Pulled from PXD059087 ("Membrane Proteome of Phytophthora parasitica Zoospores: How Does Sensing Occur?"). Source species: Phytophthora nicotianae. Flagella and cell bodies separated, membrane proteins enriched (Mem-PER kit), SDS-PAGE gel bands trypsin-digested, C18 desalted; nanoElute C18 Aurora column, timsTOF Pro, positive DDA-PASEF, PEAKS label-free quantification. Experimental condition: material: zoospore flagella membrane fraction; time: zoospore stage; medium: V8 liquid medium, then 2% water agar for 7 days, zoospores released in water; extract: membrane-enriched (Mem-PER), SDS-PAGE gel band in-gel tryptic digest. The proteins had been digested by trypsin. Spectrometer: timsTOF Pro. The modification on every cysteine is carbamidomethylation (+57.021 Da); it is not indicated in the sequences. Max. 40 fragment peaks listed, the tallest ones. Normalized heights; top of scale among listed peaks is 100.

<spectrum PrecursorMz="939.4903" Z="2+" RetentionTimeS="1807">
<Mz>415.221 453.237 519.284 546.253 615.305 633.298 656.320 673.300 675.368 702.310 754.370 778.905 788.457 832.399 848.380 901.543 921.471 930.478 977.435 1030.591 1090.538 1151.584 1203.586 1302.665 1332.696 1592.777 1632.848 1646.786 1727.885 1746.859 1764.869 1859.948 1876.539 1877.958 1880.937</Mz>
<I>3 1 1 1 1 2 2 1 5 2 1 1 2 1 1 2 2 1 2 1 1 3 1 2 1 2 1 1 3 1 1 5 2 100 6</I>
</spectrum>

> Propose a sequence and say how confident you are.
- ITAEMSSQELIVEATQK, secure

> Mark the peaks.
675.368 y6 | 788.457 y7 +I | 901.543 y8 +L | 1030.591 y9 +E | 1332.696 y12 +SSQ | 1592.777 y14 +EM | 832.399 y15^2 +A | 1764.869 y16 +T | 415.221 b4 | 546.253 b5 +M | 633.298 b6 +S | 848.380 b8 +SQ | 977.435 b9 +E | 1203.586 b11 +LI | 1302.665 b12 +V | 1646.786 y15-NH3 | 1746.859 y16-H2O | 702.310 b7-H2O | 930.478 p-H2O^2 | 1877.958 p

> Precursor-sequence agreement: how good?
The m/z should be 939.4799 in theory, so the error is +11.1 ppm.